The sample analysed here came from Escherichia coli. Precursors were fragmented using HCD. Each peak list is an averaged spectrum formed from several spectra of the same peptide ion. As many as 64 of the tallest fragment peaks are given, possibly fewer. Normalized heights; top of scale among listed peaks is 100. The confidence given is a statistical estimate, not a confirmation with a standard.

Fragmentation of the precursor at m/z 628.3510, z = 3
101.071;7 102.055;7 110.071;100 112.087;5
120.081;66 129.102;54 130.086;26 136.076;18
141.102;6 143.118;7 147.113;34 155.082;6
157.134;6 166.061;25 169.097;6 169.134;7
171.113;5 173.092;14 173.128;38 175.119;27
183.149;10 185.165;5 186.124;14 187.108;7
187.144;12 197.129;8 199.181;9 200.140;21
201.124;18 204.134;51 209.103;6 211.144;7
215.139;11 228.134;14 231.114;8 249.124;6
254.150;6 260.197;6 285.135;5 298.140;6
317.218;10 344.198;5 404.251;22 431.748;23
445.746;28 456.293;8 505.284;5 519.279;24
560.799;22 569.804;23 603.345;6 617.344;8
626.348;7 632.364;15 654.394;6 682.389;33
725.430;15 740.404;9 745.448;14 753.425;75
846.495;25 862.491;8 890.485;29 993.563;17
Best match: SIVRPEAHFTLLDSLGK (confident)
Modified residues: none; Theoretical neutral mass: 1882.0312 Da; Bonds covered: 13 of 16; Protein's organism: Escherichia coli; Residues the ladder does not order: S1-I2, V3-R4, P5-E6
Fragment assignments:
102.055: immonium E
110.071: immonium H
112.087: immonium R-17
120.081: immonium F
129.102: y1-18
130.086: y1-17
143.118: internal LG-28
147.113: y1
171.113: internal LG
173.128: a2
186.124: y2-18
187.108: y2-17
187.144: internal TL-28
197.129: internal TL-18
201.124: b2
204.134: y2
209.103: internal AH
215.139: internal TL
231.114: internal FT-18
249.124: internal FT
285.135: internal HF
298.140: internal PEA
317.218: y3
404.251: y4
445.746: b8(2+)
456.293: b4
519.279: y5
560.799: b10-18(2+)
569.804: b10(2+)
617.344: b11-18(2+)
626.348: b11(2+)
632.364: y6
654.394: a6
682.389: b6
725.430: a7
740.404: b13(2+)
745.448: y7
753.425: b7
846.495: y8
862.491: a8
890.485: b8
993.563: y9